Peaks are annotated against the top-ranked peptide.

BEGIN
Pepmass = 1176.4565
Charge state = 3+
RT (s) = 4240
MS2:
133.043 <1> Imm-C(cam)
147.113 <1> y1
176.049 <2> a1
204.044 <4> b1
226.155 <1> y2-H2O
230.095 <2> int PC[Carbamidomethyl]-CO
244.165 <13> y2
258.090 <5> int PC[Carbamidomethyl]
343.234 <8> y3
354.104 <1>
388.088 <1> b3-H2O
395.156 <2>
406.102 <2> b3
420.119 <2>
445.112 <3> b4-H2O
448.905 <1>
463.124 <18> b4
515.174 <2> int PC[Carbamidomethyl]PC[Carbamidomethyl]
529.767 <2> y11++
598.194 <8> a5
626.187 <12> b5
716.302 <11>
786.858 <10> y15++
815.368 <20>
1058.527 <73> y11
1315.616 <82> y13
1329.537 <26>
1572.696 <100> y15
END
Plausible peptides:
* [Carbamyl]-C[Carbamidomethyl]SDGYYGDSTAGTSSDC[Carbamidomethyl]QPC[Carbamidomethyl]PC[Carbamidomethyl]PGGSSC[Carbamidomethyl]AVVPK, 40%
Observed mass: 3526.348 Da

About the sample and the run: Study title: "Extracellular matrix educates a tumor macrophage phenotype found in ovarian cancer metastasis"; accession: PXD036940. Source species: Homo sapiens. Experimental condition: clinical group: ovarian cancer metastasis; extract: ECM enrichment, urea solubilization, trypsin digest. The digesting enzyme was trypsin. Acquisition instrument: Q Exactive.